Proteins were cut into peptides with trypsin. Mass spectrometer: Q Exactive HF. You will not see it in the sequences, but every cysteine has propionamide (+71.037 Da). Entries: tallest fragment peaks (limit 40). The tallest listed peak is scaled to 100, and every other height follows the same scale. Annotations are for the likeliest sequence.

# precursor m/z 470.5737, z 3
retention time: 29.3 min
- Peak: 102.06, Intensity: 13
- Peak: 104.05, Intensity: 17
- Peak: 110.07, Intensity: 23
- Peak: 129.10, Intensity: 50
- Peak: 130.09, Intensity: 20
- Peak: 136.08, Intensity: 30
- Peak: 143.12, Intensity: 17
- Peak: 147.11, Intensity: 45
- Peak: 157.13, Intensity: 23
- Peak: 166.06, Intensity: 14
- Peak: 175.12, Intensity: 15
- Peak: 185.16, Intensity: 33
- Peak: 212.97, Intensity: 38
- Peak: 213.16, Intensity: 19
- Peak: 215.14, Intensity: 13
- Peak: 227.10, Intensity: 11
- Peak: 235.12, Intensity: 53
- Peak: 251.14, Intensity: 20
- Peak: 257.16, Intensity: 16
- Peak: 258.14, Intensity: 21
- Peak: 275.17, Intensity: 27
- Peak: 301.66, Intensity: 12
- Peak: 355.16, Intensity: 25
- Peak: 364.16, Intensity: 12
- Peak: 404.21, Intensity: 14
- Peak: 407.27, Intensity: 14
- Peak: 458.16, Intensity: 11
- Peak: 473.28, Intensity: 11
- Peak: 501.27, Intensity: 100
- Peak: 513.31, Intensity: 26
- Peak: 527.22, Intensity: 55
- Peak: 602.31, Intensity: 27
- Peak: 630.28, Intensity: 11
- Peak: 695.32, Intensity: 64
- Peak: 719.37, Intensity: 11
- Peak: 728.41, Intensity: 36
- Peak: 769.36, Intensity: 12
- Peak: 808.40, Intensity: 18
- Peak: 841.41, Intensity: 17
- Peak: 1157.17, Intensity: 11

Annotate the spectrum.
147.11 y1 +K, 275.17 y2 +Q, 404.21 y3 +E, 501.27 y4 +P, 251.14 y4^2, 602.31 y5 +T, 301.66 y5^2, 235.12 b2 +PH, 364.16 b3 +Q[+0.9840], 527.22 b4 +Y, 695.32 b6 +PA, 808.40 b7 +L, 129.10 y1-H2O, 130.09 y1-NH3, 257.16 y2-H2O, 258.14 y2-NH3, 215.14 LT internal, 227.10 PE internal, 355.16 PEQ internal, 102.06 immonium E, 110.07 immonium H, 136.08 immonium Y

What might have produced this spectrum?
{"PHQ[+0.9840]YPALTPEQK": 0.99}

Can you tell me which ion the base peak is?
m/z 501.27, ion y4, the last 4 residues (PEQK), charge 1+.

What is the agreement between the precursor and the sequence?
Using the theoretical m/z of 470.5735, one obtains an error of +0.4 ppm.

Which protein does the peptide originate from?
Fructose-bisphosphate aldolase (ALDOA, A0ABI0NJ70), residues 83 to 94.

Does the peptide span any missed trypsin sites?
No, none.